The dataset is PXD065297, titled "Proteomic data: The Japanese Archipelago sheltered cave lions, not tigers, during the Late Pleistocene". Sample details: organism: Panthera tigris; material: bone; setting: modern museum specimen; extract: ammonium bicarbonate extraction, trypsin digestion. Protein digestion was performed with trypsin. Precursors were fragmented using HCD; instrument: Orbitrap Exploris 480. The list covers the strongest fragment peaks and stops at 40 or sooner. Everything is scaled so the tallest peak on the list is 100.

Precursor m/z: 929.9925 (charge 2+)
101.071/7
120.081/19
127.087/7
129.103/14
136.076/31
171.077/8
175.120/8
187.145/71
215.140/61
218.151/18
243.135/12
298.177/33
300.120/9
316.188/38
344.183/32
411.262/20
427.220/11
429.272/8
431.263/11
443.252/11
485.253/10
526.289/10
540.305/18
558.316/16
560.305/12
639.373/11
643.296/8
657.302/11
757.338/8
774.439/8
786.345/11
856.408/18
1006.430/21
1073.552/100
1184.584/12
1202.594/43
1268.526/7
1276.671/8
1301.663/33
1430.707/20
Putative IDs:
1. TITLEVEPSDTIENVKA (very strong, 99%)
Chemical formula: C80H135N19O31; Calculated mass: 1857.9571 Da; Error: +7.2 ppm; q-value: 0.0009; Precursor neutral mass: 1857.970 Da; Order taken from the database: T1-I2, P8-D10, T11-I12, N14-V15, K16-A17
Marked peaks: y2 218.151, y4 431.263, y5 560.305, y7 774.439, y10 1073.552, y11 1202.594, y12 1301.663, y13 1430.707, b2 215.140, b3 316.188, b4 429.272, b5 558.316, y11-H2O 1184.584, b3-H2O 298.177, b4-H2O 411.262, b5-H2O 540.305, b6-H2O 639.373, a2 187.145, LE internal 243.135, PSD internal 300.120, TLE internal 344.183, TLEV internal 443.252, PSDTIE internal 643.296